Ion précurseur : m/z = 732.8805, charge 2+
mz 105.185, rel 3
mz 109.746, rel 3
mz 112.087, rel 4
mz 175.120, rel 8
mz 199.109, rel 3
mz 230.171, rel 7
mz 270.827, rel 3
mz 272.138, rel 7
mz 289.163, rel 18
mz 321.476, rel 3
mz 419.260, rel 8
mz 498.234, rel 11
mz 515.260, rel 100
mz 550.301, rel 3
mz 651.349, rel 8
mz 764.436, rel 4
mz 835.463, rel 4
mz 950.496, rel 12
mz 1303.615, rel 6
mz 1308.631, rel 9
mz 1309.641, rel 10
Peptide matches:
* [+304.2071]-NMTLADPENR (prob. 0.99)
Elemental formula: C54[13C]7H102N16[15N]2O21S
Calculated mass: 1463.7363 Da
Mass error: +6.9 ppm
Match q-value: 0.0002
Organism: Mus musculus
Order taken from the database: P7-E8
Peaks accounted for:
112.087	immonium R-NH3
175.120	y1+
272.138	y2-NH3+
289.163	y2+
419.260	b1+
498.234	y4-NH3+
515.260	y4+
550.301	b2+
651.349	b3+
764.436	b4+
835.463	b5+
950.496	b6+

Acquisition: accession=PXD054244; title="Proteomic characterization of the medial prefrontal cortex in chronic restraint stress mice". The specimen is from Mus musculus. The sample: material: medial prefrontal cortex. Digestion was done with trypsin. Mass spectrometer: Orbitrap Fusion Lumos.